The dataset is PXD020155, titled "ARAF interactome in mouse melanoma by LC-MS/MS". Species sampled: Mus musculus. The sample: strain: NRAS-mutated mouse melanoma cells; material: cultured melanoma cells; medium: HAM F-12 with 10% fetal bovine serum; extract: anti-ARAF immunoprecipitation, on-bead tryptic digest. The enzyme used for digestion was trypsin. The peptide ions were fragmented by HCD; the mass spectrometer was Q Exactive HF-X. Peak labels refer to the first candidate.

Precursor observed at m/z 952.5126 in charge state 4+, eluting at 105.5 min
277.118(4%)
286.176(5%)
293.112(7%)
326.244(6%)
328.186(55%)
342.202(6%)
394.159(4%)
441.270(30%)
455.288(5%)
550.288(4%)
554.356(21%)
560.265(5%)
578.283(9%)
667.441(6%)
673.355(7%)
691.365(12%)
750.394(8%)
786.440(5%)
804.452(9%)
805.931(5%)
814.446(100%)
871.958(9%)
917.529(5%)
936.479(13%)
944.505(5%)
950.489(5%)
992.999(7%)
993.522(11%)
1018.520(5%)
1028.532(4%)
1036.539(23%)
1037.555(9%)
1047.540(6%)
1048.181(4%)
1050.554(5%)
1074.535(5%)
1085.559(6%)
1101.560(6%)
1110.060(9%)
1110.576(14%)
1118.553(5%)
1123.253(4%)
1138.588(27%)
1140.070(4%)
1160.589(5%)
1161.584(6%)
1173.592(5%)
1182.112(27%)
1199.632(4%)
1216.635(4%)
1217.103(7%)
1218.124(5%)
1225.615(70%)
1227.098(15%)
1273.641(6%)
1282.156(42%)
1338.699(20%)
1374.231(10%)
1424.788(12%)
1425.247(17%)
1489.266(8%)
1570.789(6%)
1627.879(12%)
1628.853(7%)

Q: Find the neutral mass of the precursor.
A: Applying (m/z − 1.00728) × 4 yields 3806.021 Da.

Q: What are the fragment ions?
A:
internal TAL: 286.176
internal YE: 293.112
internal LVI: 326.244
b3: 328.186
internal YET: 394.159
b4: 441.270
b5: 554.356
b6: 667.441
y17^3+: 691.365
y13-17^2+: 805.931
y13^2+: 814.446
y14^2+: 871.958
y15^2+: 936.479
y17^2+: 1036.539
y27^3+: 1047.540
y18-17^2+: 1101.560
y18^2+: 1110.060
y19^2+: 1138.588
y20-17^2+: 1173.592
y20^2+: 1182.112
y21-17^2+: 1217.103
y21^2+: 1225.615
y22-17^2+: 1273.641
y22^2+: 1282.156
y23^2+: 1338.699
y24^2+: 1374.231
y26^2+: 1489.266
y27^2+: 1570.789
y13: 1627.879

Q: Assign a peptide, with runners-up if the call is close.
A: DLVILLYETALLSSGFSLEDPQTHANRIYRMIK (confidence 99%)

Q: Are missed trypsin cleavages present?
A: Total missed: 2 (after R27 and R30).